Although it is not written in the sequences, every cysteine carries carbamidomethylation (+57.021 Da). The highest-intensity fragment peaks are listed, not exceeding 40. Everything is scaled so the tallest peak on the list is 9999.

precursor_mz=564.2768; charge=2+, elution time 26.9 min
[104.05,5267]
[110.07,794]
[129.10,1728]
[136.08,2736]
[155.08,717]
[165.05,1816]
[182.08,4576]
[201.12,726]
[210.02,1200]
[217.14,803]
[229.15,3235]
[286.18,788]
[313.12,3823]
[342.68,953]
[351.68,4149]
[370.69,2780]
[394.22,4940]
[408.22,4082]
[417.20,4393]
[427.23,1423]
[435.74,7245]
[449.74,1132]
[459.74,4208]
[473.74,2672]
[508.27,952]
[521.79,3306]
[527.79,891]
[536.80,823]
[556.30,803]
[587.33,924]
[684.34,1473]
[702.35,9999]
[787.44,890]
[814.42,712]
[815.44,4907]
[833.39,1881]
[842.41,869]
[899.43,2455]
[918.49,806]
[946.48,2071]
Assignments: 182.08 is y1 +Y; 313.12 is y2 +M; 587.33 is b6; 702.35 is b7 +D; 351.68 is b7 2+; 815.44 is b8 +I; 408.22 is b8 2+; 946.48 is b9 +M; 473.74 is b9 2+; 684.34 is b7-H2O; 342.68 is b7-H2O 2+; 787.44 is a8; 918.49 is a9; 104.05 is immonium M; 136.08 is immonium Y
Peptide call: SGRKGTDIMY 0.90
Modifications: none
Calculated monoisotopic mass: 1126.5441 Da
Precursor mass error: -4.5 ppm
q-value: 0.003
Protein: ADP/ATP translocase 2 (SLC25A5, P05141)
Species: Homo sapiens
Measured neutral mass: 1126.539 Da
Specificity: one end was not made by the enzyme

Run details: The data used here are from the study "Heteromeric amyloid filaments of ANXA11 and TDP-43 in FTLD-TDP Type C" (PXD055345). The sample derives from Homo sapiens. Proteolysis: chymotrypsin. How were the spectra acquired? On Q Exactive Plus, using HCD.